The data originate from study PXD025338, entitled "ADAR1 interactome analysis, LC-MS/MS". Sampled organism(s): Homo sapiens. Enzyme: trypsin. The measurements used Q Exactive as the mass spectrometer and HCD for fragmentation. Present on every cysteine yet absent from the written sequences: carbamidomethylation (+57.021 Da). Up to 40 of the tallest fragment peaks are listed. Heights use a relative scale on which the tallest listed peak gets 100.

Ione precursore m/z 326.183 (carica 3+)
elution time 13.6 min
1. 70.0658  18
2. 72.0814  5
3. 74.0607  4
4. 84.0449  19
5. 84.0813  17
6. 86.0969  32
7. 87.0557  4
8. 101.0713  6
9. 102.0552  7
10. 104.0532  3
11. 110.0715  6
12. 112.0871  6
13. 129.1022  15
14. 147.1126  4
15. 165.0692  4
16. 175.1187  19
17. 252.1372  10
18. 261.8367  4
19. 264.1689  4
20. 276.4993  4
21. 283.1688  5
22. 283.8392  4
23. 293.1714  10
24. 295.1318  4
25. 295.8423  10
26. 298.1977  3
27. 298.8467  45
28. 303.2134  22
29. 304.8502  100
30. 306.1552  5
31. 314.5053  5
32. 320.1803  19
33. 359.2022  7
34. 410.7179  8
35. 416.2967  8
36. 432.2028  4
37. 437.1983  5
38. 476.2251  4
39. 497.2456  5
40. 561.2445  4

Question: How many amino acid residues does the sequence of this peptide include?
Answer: Peptide length = 7 residues.

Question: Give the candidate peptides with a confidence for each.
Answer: ERM(+15.99)QIKR (confidence 0.95)

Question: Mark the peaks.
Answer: p-CH4SO+++ 304.8502, immonium L/I 86.0969, y2 303.2134, immonium E-H2O 84.0449, p-H2O+++ 320.1803, y1 175.1187, immonium K-NH3 84.0813, y3 416.2967, a1 102.0552, immonium Q 101.0713, immonium R-NH3 112.0871, y6+++ 283.1688, b4-CH4SO 497.2456, b4 561.2445, y4-NH3++ 264.1689, internal-RM(+15.99)Q 432.2028, immonium M 104.0532